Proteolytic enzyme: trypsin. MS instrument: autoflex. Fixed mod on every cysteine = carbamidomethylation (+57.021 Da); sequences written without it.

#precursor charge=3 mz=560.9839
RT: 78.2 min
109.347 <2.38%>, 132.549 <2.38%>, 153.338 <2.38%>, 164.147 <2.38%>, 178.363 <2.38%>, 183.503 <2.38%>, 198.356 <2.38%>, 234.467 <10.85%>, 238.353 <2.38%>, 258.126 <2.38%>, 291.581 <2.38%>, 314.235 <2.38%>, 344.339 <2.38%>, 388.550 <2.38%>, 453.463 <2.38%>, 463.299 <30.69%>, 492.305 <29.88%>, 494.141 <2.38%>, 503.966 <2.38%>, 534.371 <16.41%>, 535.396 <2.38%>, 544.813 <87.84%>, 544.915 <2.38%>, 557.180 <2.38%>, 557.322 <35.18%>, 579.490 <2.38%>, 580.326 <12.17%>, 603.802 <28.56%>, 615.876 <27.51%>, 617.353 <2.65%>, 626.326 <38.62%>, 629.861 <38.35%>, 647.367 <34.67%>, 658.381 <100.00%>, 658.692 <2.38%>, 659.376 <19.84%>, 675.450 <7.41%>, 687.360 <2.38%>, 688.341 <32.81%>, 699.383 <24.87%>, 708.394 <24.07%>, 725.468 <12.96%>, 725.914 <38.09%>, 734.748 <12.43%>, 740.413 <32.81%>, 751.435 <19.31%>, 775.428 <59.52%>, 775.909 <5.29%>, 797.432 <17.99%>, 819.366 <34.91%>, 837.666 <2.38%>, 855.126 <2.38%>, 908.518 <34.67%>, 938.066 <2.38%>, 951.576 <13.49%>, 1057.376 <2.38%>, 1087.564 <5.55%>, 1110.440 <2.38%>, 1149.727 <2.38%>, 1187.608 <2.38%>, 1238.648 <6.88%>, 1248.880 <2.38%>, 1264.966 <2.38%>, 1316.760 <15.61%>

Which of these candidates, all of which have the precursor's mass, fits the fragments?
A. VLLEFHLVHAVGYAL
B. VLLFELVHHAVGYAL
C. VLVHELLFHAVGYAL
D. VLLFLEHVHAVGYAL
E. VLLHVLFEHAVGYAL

Answer: E (VLLHVLFEHAVGYAL). Per candidate, the matched b and y ions number 6 for A, 6 for B, 6 for C, 6 for D and 8 for E.

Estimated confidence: 0.98
Matched peaks:
463.299 b4
544.813 b9^2
580.326 b10^2
629.861 b11^2
658.381 b12^2
675.450 b6
775.428 b14^2
951.576 b8